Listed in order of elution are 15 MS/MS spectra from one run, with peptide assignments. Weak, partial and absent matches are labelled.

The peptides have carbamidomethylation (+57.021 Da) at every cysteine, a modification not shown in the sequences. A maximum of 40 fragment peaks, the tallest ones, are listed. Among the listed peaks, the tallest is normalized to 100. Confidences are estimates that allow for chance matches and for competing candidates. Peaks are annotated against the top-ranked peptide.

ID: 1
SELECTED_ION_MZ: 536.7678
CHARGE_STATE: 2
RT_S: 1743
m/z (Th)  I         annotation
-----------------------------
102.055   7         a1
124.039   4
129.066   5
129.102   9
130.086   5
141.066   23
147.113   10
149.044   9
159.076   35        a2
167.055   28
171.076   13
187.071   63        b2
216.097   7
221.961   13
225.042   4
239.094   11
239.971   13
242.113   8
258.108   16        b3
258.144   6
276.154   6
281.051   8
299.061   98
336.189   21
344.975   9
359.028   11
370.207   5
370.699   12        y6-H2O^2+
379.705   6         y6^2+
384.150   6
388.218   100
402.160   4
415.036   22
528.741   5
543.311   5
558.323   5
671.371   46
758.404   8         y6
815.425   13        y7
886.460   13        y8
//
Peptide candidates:
1. EGAGRPSWGR	less likely, 25%
2. DAEAPKGQEK	less likely, 15%

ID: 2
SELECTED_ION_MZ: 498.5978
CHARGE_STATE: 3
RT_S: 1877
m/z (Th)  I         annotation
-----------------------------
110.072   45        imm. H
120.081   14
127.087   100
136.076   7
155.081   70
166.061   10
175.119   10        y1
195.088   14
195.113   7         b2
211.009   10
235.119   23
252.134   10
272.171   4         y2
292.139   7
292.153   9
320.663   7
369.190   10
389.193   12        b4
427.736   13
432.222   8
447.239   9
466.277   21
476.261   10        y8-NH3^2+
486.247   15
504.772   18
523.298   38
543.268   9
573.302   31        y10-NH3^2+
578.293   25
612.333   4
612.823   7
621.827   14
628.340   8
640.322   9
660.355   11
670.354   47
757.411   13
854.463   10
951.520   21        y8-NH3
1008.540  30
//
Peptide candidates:
1. PPHGHRAEPRSPR	less likely, 25%

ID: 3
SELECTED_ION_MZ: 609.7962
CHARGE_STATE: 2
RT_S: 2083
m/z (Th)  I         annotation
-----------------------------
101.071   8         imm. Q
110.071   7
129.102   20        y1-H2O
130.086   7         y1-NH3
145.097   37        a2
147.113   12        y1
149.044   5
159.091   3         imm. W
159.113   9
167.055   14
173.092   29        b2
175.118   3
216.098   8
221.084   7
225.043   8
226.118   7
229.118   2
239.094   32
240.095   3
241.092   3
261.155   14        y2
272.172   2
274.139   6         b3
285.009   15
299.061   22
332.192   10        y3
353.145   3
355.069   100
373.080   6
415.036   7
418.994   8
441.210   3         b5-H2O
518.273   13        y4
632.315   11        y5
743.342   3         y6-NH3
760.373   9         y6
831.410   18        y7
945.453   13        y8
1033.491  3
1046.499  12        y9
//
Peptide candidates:
1. TATNAQNWANK	almost certain, 99%

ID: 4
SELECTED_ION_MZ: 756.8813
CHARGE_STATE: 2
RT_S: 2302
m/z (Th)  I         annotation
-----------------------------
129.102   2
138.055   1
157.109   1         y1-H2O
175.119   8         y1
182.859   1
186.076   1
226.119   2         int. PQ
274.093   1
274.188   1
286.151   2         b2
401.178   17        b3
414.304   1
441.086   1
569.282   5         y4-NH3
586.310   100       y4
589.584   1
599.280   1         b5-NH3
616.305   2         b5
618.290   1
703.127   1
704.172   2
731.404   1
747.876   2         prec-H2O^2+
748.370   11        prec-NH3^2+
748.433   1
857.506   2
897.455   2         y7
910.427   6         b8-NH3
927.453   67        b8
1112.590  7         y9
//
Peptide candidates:
1. REDSKPVDPQWR	highly likely, 90%

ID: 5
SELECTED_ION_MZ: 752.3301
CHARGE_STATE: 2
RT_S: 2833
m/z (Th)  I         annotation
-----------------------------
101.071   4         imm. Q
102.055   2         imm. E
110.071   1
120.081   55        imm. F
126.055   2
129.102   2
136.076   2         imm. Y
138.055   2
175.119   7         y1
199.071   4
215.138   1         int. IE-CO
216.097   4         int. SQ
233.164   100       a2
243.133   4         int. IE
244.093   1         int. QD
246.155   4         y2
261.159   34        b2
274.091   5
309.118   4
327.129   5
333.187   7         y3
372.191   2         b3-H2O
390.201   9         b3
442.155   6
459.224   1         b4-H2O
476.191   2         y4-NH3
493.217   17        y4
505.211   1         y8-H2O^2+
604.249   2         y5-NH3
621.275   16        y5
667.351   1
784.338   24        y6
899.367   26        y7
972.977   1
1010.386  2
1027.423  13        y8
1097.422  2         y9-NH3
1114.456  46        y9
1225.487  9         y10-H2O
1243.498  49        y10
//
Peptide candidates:
1. FIESQDYQCSAR	almost certain, 99%

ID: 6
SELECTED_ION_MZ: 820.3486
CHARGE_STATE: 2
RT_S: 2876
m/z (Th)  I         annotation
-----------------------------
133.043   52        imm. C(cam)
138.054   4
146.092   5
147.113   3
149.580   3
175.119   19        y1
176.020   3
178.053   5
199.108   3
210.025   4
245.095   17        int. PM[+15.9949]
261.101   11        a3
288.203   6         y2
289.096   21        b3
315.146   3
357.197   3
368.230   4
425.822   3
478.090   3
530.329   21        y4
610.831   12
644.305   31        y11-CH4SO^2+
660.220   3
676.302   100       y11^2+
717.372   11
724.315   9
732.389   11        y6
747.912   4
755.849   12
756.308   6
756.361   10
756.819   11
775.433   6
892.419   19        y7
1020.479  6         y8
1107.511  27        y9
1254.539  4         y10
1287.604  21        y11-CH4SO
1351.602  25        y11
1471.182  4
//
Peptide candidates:
1. GACPM[+15.9949]SQCSDEIIR	almost certain, 99%

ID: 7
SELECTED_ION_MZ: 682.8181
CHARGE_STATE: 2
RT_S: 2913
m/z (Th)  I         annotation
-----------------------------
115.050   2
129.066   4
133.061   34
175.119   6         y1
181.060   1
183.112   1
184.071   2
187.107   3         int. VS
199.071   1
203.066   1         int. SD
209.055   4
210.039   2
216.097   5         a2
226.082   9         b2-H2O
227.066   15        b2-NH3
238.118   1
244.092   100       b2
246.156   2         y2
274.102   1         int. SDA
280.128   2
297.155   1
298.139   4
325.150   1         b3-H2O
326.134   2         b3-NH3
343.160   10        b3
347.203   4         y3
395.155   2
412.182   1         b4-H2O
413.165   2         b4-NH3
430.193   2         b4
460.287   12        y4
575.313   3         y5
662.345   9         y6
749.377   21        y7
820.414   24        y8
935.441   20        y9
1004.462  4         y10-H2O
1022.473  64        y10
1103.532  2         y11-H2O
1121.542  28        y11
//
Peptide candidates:
1. DQVSDASSDLTAR	almost certain, 99%

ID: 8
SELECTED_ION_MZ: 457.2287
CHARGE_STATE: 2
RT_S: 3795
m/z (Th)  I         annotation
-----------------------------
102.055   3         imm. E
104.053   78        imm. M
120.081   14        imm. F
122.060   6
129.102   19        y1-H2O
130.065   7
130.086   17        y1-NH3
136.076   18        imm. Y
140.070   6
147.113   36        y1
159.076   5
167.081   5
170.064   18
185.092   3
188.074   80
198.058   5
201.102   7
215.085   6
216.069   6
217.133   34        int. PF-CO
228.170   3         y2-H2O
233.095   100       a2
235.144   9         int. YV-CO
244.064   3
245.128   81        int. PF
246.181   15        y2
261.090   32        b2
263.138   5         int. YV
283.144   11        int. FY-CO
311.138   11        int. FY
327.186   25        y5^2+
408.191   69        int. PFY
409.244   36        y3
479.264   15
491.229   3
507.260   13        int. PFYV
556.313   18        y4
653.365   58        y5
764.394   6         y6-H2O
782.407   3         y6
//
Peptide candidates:
1. MEPFYVK	almost certain, 99%

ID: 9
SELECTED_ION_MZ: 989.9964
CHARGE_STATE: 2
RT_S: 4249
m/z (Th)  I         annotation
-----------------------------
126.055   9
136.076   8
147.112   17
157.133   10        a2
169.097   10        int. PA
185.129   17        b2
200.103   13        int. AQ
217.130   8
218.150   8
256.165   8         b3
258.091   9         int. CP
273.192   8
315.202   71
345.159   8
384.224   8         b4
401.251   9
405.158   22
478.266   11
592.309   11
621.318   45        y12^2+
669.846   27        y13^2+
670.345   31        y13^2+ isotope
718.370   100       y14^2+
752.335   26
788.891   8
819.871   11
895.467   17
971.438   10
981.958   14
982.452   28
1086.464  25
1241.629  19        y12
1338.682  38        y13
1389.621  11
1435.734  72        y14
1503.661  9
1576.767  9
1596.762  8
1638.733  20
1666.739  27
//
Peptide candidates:
1. ALAQCPPPPAASACAELVR	highly likely, 90%

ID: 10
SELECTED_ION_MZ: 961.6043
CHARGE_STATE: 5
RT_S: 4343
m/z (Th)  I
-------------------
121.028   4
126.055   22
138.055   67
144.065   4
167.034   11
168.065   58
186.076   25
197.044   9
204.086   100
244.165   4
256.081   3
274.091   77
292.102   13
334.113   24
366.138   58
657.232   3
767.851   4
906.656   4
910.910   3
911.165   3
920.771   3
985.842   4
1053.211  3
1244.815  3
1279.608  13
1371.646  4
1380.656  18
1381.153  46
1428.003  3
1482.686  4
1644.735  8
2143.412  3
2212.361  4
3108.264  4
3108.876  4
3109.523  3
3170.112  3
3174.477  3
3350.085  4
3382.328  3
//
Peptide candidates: no confident match

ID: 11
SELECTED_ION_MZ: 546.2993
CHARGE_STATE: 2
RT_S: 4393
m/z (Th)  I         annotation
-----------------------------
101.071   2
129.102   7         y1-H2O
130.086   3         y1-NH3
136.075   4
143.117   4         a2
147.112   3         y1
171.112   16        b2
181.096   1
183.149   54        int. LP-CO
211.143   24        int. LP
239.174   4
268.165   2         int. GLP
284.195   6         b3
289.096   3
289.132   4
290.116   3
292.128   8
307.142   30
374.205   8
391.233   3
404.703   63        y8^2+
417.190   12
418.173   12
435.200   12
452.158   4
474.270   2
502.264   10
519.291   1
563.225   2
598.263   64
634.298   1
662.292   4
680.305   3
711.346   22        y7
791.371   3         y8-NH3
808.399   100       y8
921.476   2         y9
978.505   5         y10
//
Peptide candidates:
1. LGLPHGPSGEK	more likely than not, 75%

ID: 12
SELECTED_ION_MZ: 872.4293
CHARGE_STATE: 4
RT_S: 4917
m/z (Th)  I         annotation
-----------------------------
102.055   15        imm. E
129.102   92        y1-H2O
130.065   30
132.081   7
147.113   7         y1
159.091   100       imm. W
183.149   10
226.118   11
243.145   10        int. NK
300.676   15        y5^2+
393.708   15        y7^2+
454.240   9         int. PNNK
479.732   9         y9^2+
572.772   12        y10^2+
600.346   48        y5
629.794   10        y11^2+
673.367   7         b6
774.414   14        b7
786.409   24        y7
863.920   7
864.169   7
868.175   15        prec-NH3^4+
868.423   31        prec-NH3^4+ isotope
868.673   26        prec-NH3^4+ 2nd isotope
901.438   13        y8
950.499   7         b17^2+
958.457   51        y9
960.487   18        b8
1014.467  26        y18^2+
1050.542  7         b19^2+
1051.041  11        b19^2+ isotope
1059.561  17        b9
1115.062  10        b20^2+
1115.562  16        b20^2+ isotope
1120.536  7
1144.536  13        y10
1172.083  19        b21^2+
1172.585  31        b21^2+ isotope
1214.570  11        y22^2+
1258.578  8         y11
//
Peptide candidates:
1. KVGTTWTWVGTNKPLTEEAENWGDGEPNNKK	highly likely, 90%

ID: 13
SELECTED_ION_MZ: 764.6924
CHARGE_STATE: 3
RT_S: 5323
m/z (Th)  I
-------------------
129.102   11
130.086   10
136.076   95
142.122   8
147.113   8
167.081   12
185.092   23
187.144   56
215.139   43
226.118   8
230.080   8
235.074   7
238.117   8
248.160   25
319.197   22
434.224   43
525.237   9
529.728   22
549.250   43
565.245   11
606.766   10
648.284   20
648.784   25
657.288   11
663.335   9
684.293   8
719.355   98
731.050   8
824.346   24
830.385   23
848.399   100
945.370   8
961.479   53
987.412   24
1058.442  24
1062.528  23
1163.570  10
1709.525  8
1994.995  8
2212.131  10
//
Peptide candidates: not identified

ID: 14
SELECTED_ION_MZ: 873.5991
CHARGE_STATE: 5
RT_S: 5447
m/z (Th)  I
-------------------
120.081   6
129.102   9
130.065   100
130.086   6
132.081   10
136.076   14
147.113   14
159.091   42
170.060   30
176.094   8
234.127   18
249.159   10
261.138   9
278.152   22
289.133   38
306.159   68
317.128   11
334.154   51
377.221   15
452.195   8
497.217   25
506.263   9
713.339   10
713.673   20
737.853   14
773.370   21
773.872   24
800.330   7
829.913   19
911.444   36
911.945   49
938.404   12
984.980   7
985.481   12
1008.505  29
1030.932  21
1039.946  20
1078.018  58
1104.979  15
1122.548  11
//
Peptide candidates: unknown

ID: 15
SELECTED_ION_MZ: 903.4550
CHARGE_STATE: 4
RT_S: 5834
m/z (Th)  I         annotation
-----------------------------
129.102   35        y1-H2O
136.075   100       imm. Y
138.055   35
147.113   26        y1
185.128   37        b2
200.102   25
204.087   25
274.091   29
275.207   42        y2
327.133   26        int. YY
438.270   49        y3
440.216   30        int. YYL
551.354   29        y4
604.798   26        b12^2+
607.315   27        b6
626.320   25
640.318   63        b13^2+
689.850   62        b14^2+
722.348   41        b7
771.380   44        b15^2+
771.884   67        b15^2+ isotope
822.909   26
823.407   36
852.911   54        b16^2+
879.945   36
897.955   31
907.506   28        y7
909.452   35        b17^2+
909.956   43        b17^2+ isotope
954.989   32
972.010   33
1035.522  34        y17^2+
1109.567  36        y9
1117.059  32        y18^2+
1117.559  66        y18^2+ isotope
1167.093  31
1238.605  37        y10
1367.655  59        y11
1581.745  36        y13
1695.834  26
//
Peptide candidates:
1. IADAHVDKAESAAVYYLVLDVEESDCPVLYKK	almost certain, 99%

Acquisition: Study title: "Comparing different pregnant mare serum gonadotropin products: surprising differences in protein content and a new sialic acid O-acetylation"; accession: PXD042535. The sample is from Equus caballus. The study compares the protein composition and the site-specific N-glycosylation of four commercial pregnant mare serum gonadotropin (equine chorionic gonadotropin) products by proteomics. Each product is one run, analysed for protein identification and glycopeptides. Recorded for this sample: material: pregnant mare serum gonadotropin product; product: company D. Proteolysis was carried out with trypsin. Source instrument: Q Exactive.